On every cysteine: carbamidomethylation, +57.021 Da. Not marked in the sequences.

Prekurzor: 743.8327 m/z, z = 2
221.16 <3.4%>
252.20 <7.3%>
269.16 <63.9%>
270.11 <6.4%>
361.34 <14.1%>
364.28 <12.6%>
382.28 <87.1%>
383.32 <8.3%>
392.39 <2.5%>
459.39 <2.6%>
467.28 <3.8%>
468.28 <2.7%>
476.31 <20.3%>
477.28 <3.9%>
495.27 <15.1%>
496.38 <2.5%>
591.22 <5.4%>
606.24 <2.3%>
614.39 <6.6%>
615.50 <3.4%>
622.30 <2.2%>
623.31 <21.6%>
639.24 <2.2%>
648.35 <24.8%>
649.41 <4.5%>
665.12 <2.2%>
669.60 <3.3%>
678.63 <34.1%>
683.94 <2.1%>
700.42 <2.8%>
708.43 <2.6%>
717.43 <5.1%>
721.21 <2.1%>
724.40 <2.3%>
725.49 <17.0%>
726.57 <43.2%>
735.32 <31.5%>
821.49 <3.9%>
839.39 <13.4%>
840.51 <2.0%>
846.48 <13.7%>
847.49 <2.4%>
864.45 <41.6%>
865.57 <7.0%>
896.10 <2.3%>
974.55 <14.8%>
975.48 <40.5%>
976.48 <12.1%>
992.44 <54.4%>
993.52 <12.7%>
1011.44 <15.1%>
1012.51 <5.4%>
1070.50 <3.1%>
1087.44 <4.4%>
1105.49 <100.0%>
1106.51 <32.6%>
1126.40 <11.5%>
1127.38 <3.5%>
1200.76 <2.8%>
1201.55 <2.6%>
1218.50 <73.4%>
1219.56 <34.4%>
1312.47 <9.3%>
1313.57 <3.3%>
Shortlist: {"MHIIQESGDDADR": "secure"}
Formula: C59H95N19O24S
Explained intensity: 80%
Cleavages seen: 11 of 12
Protein: Acetyl-CoA carboxylase 2 (ACC2, B9FK36)
Protein positions: 1266-1278
Precursor neutral mass: 1485.651 Da
Order taken from the database: A11-D12
Matched peaks:
269.16	b2
361.34	y3
364.28	b3-H2O
382.28	b3
383.32	b3 isotope
467.28	a4
476.31	y4
495.27	b4
496.38	b4 isotope
591.22	y5
606.24	b5-NH3
623.31	b5
648.35	y6
649.41	y6 isotope
678.63	y12++
717.43	y7-H2O
724.40	a6
735.32	y7
821.49	b7-H2O
839.39	b7
840.51	b7 isotope
846.48	y8-H2O
864.45	y8
865.57	y8 isotope
974.55	y9-H2O
992.44	y9
1011.44	b9
1012.51	b9 isotope
1087.44	y10-H2O
1105.49	y10
1106.51	y10 isotope
1126.40	b10
1127.38	b10 isotope
1218.50	y11
1219.56	y11 isotope
1312.47	b12
1313.57	b12 isotope

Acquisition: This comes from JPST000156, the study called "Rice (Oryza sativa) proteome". Sample: Oryza sativa. The sample: material: undifferentiated cultured cells; extract: tryptic digest. Cleaved with trypsin. Note that the instrument was LTQ Orbitrap. Expect fragment mass errors of up to 0.5 m/z.